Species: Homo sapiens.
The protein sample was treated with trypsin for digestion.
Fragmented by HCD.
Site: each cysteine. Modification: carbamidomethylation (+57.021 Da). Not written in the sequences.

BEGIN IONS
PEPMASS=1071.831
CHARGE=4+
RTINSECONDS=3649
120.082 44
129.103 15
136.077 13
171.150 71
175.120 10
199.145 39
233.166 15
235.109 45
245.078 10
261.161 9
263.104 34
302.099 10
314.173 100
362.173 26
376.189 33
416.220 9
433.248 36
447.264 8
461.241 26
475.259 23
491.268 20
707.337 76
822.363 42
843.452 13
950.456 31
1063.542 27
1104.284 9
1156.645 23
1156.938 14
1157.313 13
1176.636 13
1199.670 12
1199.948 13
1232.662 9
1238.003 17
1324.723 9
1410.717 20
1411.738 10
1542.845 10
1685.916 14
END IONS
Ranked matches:
* VVDFIDEGVNIGLEVKSKTAKLQDFKSFLLKDSETSQR, 90%
Mods: none; Elemental formula: C191H311N49O62; Theoretical neutral mass: 4283.2689 Da; Explained intensity: 78%; Backbone bonds with an ion: 12 of 37; From protein: Serine hydroxymethyltransferase, mitochondrial (SHMT2, P34897); Protein positions: 444-481; Taxon: Homo sapiens; Precursor neutral mass: 4283.295 Da; Order not fixed by the main ion series: I5-V9, N10-D24, F25-K26, S27-F28, S33-Q37
Peaks accounted for: [(120.082, "immonium F"), (171.150, "a2"), (175.120, "y1"), (199.145, "b2"), (233.166, "FI-CO internal"), (235.109, "SF internal"), (245.078, "DE internal"), (261.161, "FI internal"), (263.104, "DF internal"), (302.099, "DEG internal"), (314.173, "b3"), (362.173, "VDF internal"), (376.189, "DFI internal"), (433.248, "a4"), (461.241, "b4"), (475.259, "VDFI internal"), (707.337, "y6"), (822.363, "y7"), (843.452, "y14++"), (950.456, "y8"), (1063.542, "y9"), (1104.284, "y29+++"), (1176.636, "y10"), (1410.717, "y12")]